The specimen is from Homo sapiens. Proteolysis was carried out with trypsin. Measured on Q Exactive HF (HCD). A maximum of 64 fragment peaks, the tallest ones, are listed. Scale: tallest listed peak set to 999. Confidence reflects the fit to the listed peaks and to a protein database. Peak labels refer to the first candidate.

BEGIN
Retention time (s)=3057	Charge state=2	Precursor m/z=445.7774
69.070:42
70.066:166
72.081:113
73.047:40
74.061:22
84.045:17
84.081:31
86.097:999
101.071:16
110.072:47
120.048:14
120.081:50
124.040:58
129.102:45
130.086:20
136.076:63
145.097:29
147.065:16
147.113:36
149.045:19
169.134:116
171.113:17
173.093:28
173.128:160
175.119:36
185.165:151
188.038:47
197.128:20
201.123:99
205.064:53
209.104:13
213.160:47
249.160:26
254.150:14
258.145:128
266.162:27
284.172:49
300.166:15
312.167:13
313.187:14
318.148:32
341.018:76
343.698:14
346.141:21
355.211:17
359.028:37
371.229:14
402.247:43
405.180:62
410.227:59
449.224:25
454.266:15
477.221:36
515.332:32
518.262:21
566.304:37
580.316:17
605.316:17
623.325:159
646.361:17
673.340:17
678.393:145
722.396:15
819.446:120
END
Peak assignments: 175.119 is y1 +R; 402.247 is y3 +LN; 515.332 is y4 +I; 678.393 is y5 +Y; 213.160 is b2 +LV; 185.165 is a2; 72.081 is immonium V; 86.097 is immonium L/I; 136.076 is immonium Y
Ranking:
1. LVYILNR | probable
PTMs: none | Monoisotopic mass: 889.5385 Da | Explained intensity: 41% | Bond coverage: 4 of 6 | Source protein: Splicing factor 3B subunit 3 (SF3B3, Q15393) | Taxon: Homo sapiens
Apparently also in the isolation window: ISLGM[Oxidation]PVGPNAHK, charge 3, m/z 446.24; its peaks: 147.113 is y1; 201.123 is b2; 284.172 is y2; 355.211 is y3; 371.229 is b4; 518.262 is b5; 566.304 is y5; 623.325 is y6; 722.396 is y7; 819.446 is y8